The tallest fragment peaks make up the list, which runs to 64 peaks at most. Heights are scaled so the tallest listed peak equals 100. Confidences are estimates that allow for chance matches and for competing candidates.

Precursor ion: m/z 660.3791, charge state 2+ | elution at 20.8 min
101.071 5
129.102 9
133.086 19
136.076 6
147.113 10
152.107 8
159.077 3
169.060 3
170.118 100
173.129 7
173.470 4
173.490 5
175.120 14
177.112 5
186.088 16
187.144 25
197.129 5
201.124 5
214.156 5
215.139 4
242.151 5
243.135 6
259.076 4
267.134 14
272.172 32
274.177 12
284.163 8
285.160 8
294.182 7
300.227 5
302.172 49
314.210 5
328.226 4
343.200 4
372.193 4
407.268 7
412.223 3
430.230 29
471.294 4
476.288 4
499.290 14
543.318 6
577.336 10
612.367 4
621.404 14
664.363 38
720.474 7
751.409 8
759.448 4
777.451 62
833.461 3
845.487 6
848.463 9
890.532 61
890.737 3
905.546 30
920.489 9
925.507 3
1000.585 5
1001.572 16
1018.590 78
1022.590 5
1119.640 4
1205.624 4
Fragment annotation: 175.120 (y1); 476.288 (y4); 577.336 (y5); 664.363 (y6); 777.451 (y7); 890.532 (y8); 1018.590 (y9); 302.172 (b2); 430.230 (b3); 543.318 (b4); 759.448 (y7-H2O); 1000.585 (y9-H2O); 1001.572 (y9-NH3); 284.163 (b2-H2O); 412.223 (b3-H2O); 274.177 (a2); 173.129 (int(LS-CO)); 201.124 (int(LS)); 214.156 (int(QI-CO)); 242.151 (int(QI)); 314.210 (int(ILS)); 343.200 (int(K(hib)Q)); 101.071 (Q immonium)
Match: SK(hib)QILSTTTVR, 90%
Chemical formula: C56H102N16O20
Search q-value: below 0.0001
Protein match: Vesicular glutamate transporter 2 (Slc17a6, Q8BLE7)
Location: 375-385
Precursor neutral mass: 1318.744 Da
Order not fixed by the main ion series: S1-K2, T8-V10

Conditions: The sample is from Mus musculus. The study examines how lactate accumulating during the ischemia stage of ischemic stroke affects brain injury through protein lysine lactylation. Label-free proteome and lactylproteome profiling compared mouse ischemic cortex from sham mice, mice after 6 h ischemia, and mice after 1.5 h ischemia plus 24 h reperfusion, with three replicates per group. Cleavage enzyme: trypsin. Note that the data were acquired on Q Exactive Plus with HCD fragmentation.